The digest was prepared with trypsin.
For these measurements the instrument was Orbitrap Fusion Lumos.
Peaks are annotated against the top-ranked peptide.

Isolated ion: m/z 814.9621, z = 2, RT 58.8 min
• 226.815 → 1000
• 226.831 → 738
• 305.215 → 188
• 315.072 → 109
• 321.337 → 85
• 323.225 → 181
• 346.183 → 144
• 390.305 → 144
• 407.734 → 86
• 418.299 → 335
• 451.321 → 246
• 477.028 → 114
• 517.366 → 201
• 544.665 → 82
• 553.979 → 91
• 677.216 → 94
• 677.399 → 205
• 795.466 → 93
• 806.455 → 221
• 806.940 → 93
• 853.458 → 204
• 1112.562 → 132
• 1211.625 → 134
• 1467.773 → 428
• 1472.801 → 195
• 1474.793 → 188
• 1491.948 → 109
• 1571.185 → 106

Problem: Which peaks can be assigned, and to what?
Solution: 451.321 y1 +K(+304.21); 853.458 y5; 1112.562 y7 +C(+57.02)V; 1211.625 y8 +V; 418.299 b1 +(+304.21)-L; 517.366 b2 +V; 677.399 b3 +C(+57.02); 390.305 a1; 806.455 precursor-NH3++; 305.215 intact tag

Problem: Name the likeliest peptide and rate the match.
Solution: (+304.21)-LVC(+57.02)VGSEEK(+304.21)
Estimated confidence: secure

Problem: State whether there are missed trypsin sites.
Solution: No missed cleavages.

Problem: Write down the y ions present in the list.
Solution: y1, y5, y7 and y8.

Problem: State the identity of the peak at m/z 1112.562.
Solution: Assignment for m/z 1112.562: y7, i.e. the last 7 residues (CVGSEEK), charge 1+.

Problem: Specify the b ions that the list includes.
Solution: b1, b2 and b3.